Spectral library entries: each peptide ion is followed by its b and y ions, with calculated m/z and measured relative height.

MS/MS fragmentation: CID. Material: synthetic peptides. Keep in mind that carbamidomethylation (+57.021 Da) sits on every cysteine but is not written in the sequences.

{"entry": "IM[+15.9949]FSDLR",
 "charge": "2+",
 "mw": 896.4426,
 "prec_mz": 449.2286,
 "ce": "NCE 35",
 "m_z": [175.119,261.127,288.203,319.169,392.687,403.230,408.195,490.262,495.227,610.254,637.330,723.338,784.366],
 "relInt": [2.1,24.4,87.5,0.1,10.9,2.3,6.8,11.3,1.1,56.7,100.0,0.8,9.4],
 "label": ["y1","b2","y2","y5^2","y6^2","y3","b3","y4","b4","b5","y5","b6","y6"]}

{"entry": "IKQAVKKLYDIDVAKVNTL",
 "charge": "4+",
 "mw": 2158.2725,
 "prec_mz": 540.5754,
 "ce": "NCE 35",
 "m_z": [221.145,223.487,233.150,242.186,266.185,270.679,287.682,323.200,334.726,347.193,358.234,370.245,372.734,396.576,398.774,430.248,434.271,441.282,446.261,455.316,472.613,497.952,505.636,529.315,540.350,540.650,572.014,573.673,574.356,594.361,597.352,605.036,640.038,643.051,645.393,650.903,668.445,676.733,682.377,682.737,708.417,744.461,746.424,757.951,793.469,796.540,810.472,857.517,859.488,895.525,909.624,959.554,964.072,972.572,1014.596,1023.602,1072.688,1187.715,1415.826],
 "relInt": [0.2,0.1,3.1,2.8,0.1,1.6,0.3,2.4,0.8,1.1,0.7,1.4,12.1,5.5,2.4,5.1,31.3,2.0,1.9,3.2,95.2,2.4,98.9,39.3,0.1,0.1,4.7,1.0,15.7,16.2,1.4,6.2,2.4,23.0,50.5,41.3,1.7,81.7,3.5,3.5,100.0,26.8,3.1,28.2,13.8,0.7,0.8,2.6,9.5,0.1,0.4,0.1,0.4,0.6,0.1,0.1,0.1,0.1,0.1],
 "label": ["b4^2","b6^3","y2","b2","b7^3","b5^2","y5^2","y6^2","b6^2","y3","b9^3","b3","y7^2","b10^3","b7^2","y8^2","b11^3","b4","y4","b8^2","b12^3","y13^3","b13^3","b14^3","b5","y14^3","b15^3","y15^3","y5","b10^2","y16^3","b16^3","y17^3","b17^3","y6","b11^2","b6","b18^3","y12^2","y18^3","b12^2","y7","y13^2","b13^2","b14^2","b7","y14^2","b15^2","y8","y16^2","b8","y17^2","b17^2","y9","b18^2","y18^2","b9","b10","b12"]}

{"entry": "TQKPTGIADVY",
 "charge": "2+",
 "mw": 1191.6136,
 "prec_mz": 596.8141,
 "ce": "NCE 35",
 "m_z": [182.081,230.114,281.150,307.169,358.208,363.711,396.177,399.229,455.261,456.743,467.214,482.261,506.277,546.290,556.309,580.298,613.330,637.319,726.414,738.367,797.452,835.420,912.479,963.515,1011.547,1091.573],
 "relInt": [7.0,22.5,28.0,0.1,10.2,2.4,4.0,4.5,1.1,89.9,27.0,1.2,100.0,2.3,6.2,7.4,2.3,2.3,59.1,1.2,20.9,27.4,47.3,31.1,18.4,0.1],
 "label": ["y1","b2","y2","b6^2","b3","b7^2","y3","b8^2","b4","b9^2","y4","y9^2","b10^2","y10^2","b5","y5","b6","y6","b7","y7","b8","y8","b9","y9","b10","y10"]}

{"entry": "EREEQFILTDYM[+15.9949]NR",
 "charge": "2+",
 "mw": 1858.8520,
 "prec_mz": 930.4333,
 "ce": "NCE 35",
 "m_z": [286.151,289.162,415.194,521.255,523.269,544.236,573.793,599.261,658.819,672.295,712.838,714.288,723.340,786.356,815.335,819.363,865.912,928.419,932.447,1041.503,1045.531,1146.579,1188.572,1261.606,1316.630,1424.669,1445.673,1571.705,1574.716,1685.748],
 "relInt": [2.0,1.3,2.9,0.4,0.2,11.4,0.2,66.4,0.3,2.7,0.2,3.3,0.6,0.6,6.2,4.5,23.0,0.1,1.7,4.8,6.8,4.9,3.9,100.0,8.7,2.2,2.7,0.9,2.3,1.8],
 "label": ["b2","y2","b3","y8^2","b8^2","b4","b9^2","y4","y10^2","b5","b11^2","y5","y11^2","b12^2","y6","b6","y13^2","y7","b7","y8","b8","b9","y9","b10","y10","b11","y11","b12","y12","b13"]}

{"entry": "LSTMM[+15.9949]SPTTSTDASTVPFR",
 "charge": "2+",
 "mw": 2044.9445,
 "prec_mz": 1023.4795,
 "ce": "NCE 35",
 "m_z": [302.171,322.187,419.240,433.212,497.254,518.309,540.770,580.247,619.356,667.279,706.388,764.332,777.425,807.377,865.379,892.452,923.422,966.427,966.938,993.500,1053.459,1080.532,1154.507,1181.580,1269.534,1282.627,1340.571,1379.680,1427.603,1466.712,1528.651,1613.748,1627.719,1724.772,1744.788,1845.836,1871.840,1932.868],
 "relInt": [0.3,0.7,100.0,0.9,0.7,17.4,0.3,4.6,12.8,4.1,21.9,0.6,21.7,4.6,5.1,13.7,14.4,5.3,5.3,17.9,2.6,34.2,3.2,16.1,13.1,7.0,7.1,92.4,7.2,44.7,6.2,11.5,67.1,0.4,1.0,0.6,2.5,0.2],
 "label": ["b3","y2","y3","b4","y9^2","y4","y10^2","b5","y5","b6","y6","b7","y7","y15^2","b8","y8","y17^2","b9","y18^2","y9","b10","y10","b11","y11","b12","y12","b13","y13","b14","y14","b15","y15","b16","b17","y16","y17","b18","y18"]}

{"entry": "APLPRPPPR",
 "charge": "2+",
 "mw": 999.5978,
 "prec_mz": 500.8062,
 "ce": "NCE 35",
 "m_z": [169.097,175.119,233.642,268.171,272.172,282.181,311.693,316.698,360.219,365.224,369.224,416.761,465.288,466.277,535.335,622.378,632.388,719.431,729.441,826.493,832.515,929.568],
 "relInt": [10.5,12.9,2.2,1.6,4.5,8.4,1.1,4.6,37.8,3.5,5.5,9.1,21.8,100.0,29.2,1.1,3.9,18.5,2.1,14.1,1.8,0.4],
 "label": ["b2","y1","y4^2","b5^2","y2","b3","y5^2","b6^2","y6^2","b7^2","y3","y7^2","y8^2","y4","b5","y5","b6","y6","b7","b8","y7","y8"]}

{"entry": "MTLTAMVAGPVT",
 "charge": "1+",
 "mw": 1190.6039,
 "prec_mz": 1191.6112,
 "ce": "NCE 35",
 "m_z": [373.208,444.245,518.264,543.314,649.305,674.354,745.391,748.373,819.410,846.439,876.432,959.523,973.485,1060.571,1072.553],
 "relInt": [1.3,0.6,2.6,8.5,7.5,7.5,11.7,22.2,28.0,6.1,40.4,18.6,20.1,0.9,100.0],
 "label": ["y4","y5","b5","y6","b6","y7","y8","b7","b8","y9","b9","y10","b10","y11","b11"]}

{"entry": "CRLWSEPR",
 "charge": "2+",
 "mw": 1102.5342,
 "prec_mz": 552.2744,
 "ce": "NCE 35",
 "m_z": [175.119,244.627,272.172,317.139,337.666,352.171,394.208,401.214,416.692,465.219,472.259,488.246,616.302,674.326,703.334,787.410,832.377,929.430],
 "relInt": [5.7,0.1,67.1,1.7,0.1,0.2,0.4,0.8,0.2,0.8,0.7,1.9,1.1,2.7,2.4,4.4,100.0,1.0],
 "label": ["y1","y4^2","y2","b2","y5^2","b5^2","y6^2","y3","b6^2","b7^2","y7^2","y4","b4","y5","b5","y6","b6","b7"]}

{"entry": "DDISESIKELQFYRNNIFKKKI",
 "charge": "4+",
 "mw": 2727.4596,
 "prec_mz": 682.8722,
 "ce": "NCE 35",
 "m_z": [194.650,221.823,258.697,259.518,297.532,335.547,387.580,388.773,444.719,445.795,490.958,502.816,560.220,575.621,613.635,629.812,651.650,662.398,663.455,738.367,781.066,784.878,795.781,799.962,823.764,856.504,862.928,888.431,890.582,919.950,921.025,976.971,985.073,1004.625,1017.474,1033.513,1041.615,1085.131,1107.047,1130.558,1149.652,1160.726,1171.095,1193.168,1235.142,1258.616,1323.790,1405.685,1470.858,1568.748,1598.917,1712.001,1724.849,1838.892],
 "relInt": [0.1,0.1,0.4,0.1,0.3,0.1,0.2,3.4,0.2,0.3,0.3,0.3,1.2,1.1,2.3,1.3,2.6,2.6,10.8,0.6,0.9,5.1,100.0,12.5,6.9,5.2,1.7,0.7,0.6,2.7,6.8,9.1,9.7,0.8,6.1,1.5,1.7,4.2,0.6,1.4,0.6,0.1,1.6,0.2,0.7,0.6,0.1,0.1,0.1,0.1,0.1,0.1,0.1,0.1],
 "label": ["y3^2","y5^3","y4^2","y6^3","y7^3","y8^3","y9^3","y6^2","b8^2","y7^2","y11^3","y8^2","b5","b14^3","b15^3","b11^2","b16^3","y10^2","y5","b18^3","b19^3","b13^2","y19^3","y12^2","b20^3","y13^2","b14^2","b8","y7","b15^2","y14^2","b16^2","y15^2","y8","b9","b17^2","y16^2","y17^2","b18^2","b10","y18^2","y9","b19^2","y19^2","b20^2","b11","y10","b12","y11","b13","y12","y13","b14","b15"]}

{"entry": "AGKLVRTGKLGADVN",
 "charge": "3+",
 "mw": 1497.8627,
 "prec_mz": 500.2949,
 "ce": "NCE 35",
 "m_z": [232.129,235.160,257.161,313.211,347.156,363.735,370.245,387.211,437.735,456.293,469.313,475.215,512.835,515.786,541.346,565.320,576.864,588.299,621.862,625.414,634.378,683.912,685.909,714.420,716.394,726.462,773.415,783.484,874.463,911.578,1024.663,1081.684,1152.721,1267.748],
 "relInt": [4.9,0.1,3.4,3.3,0.3,0.7,9.9,0.6,0.4,64.4,5.1,0.8,4.6,2.2,1.7,10.0,10.0,1.0,26.9,32.0,39.5,100.0,11.8,7.1,0.5,1.5,0.5,2.2,0.8,1.4,1.2,0.1,0.2,0.1],
 "label": ["y2","b5^2","b3","b6^2","y3","b7^2","b4","y8^2","y9^2","b9^2","b5","y5","b10^2","y10^2","b11^2","y11^2","b12^2","y6","y12^2","b6","b13^2","b14^2","y13^2","y14^2","y7","b7","y8","b8","y9","b9","b10","b11","b12","b13"]}

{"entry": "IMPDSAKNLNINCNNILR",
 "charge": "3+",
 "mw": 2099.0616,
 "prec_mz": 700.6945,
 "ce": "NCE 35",
 "m_z": [201.147,245.132,258.169,288.203,315.190,342.185,372.191,395.205,401.287,429.213,452.227,457.212,485.755,508.769,515.330,542.776,544.244,565.790,599.318,615.281,622.332,629.373,656.340,679.354,736.355,743.376,743.401,778.920,789.404,793.377,822.436,850.398,857.419,879.949,903.447,906.940,963.482,970.503,1016.531,1084.546,1130.573,1197.630,1311.673,1357.700],
 "relInt": [0.7,100.0,2.7,26.4,3.5,3.8,4.8,5.4,9.8,7.7,26.4,11.0,7.8,33.0,15.2,42.2,15.1,30.6,67.0,41.9,8.9,42.9,43.3,30.7,14.0,26.5,26.5,8.5,38.9,7.5,45.0,5.8,7.5,42.0,77.8,24.4,34.1,10.1,17.5,20.3,7.1,10.1,2.0,1.4],
 "label": ["y3^2","b2","y4^2","y2","y5^2","b3","b7^2","y6^2","y3","b8^2","y7^2","b4","b9^2","y8^2","y4","b10^2","b5","y9^2","b11^2","b6","y10^2","y5","b12^2","y11^2","b13^2","b7","y12^2","y13^2","y6","b14^2","y14^2","b15^2","b8","y15^2","y7","b16^2","b17^2","b9","y8","b10","y9","b11","b12","y11"]}

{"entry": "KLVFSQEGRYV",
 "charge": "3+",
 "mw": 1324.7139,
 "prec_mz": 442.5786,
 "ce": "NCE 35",
 "m_z": [171.131,219.129,242.186,244.665,247.640,281.150,288.181,312.161,341.255,352.211,376.190,416.732,419.706,437.251,445.243,488.323,493.241,494.272,523.293,542.775,575.355,599.317,604.825,623.315,703.414,751.373,832.456,838.405,985.474],
 "relInt": [0.4,0.7,7.0,0.5,1.4,3.6,4.0,9.9,33.5,19.6,16.4,67.3,21.0,0.7,0.1,42.9,25.2,100.0,5.6,10.7,20.4,6.4,25.4,74.7,14.9,1.3,0.2,0.1,0.1],
 "label": ["b3^2","y3^2","b2","b4^2","y4^2","y2","b5^2","y5^2","b3","b6^2","y6^2","b7^2","y7^2","y3","b8^2","b4","y8^2","y4","b9^2","y9^2","b5","y10^2","b10^2","y5","b6","y6","b7","y7","y8"]}

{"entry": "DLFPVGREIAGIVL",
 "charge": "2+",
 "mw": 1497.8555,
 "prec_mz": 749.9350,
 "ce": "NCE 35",
 "m_z": [229.118,231.170,344.254,376.187,393.219,401.276,464.285,472.313,473.239,513.819,514.282,549.801,562.345,572.308,578.311,585.397,629.329,634.854,684.388,692.422,714.440,785.430,870.541,914.473,927.562,1026.631,1027.557,1098.594,1123.683,1155.616,1268.700,1270.752,1367.768],
 "relInt": [3.1,5.3,1.1,3.3,0.8,3.0,0.9,3.5,1.6,0.9,1.0,2.5,6.6,2.8,12.8,2.2,2.4,100.0,67.0,15.0,6.1,1.0,2.0,2.2,2.6,1.0,7.8,10.7,7.2,14.3,25.9,2.8,0.5],
 "label": ["b2","y2","y3","b3","b7^2","y4","y9^2","y5","b4","y10^2","b9^2","b10^2","y11^2","b5","b11^2","y6","b6","b12^2","b13^2","y13^2","y7","b7","y8","b8","y9","y10","b9","b10","y11","b11","b12","y12","b13"]}